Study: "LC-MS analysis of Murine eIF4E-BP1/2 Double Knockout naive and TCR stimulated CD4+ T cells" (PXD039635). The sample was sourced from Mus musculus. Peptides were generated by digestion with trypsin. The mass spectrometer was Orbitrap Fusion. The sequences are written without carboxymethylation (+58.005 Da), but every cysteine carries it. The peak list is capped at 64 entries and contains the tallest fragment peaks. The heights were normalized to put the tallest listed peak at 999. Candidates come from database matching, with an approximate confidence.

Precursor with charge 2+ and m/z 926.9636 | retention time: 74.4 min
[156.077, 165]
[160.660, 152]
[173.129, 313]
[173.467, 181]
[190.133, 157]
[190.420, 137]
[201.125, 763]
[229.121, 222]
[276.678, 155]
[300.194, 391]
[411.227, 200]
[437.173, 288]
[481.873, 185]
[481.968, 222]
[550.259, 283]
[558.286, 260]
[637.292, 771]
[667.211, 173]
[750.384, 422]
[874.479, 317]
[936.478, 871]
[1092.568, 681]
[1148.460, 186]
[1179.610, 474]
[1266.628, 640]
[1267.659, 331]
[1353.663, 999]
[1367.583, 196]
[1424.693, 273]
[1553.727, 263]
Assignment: SLVEASSSGVSVLSLCEK
Conf.: near certain
Mods: only the fixed ones
Chemical formula: C77H133N19O31S
Monoisotopic mass: 1851.9136 Da
Error: -0.5 ppm
Explained intensity: 74%
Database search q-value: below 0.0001
Protein: Proliferation-associated protein 2G4 (Pa2g4, P50580)
Residues: 34-51
Observed mass: 1851.913 Da
Stretches of unproven order: S1-L2, G9-V10, S11-V12, C16-K18
Peak annotations:
ion	m/z
y13	1353.663
y8	936.478
y5	637.292
b2	201.125
y10	1092.568
y12	1266.628
y11	1179.610
y6	750.384
b3	300.194
a2	173.129
y3	437.173
y4	550.259
y14	1424.693
y15	1553.727
int VE	229.121
b4-H2O	411.227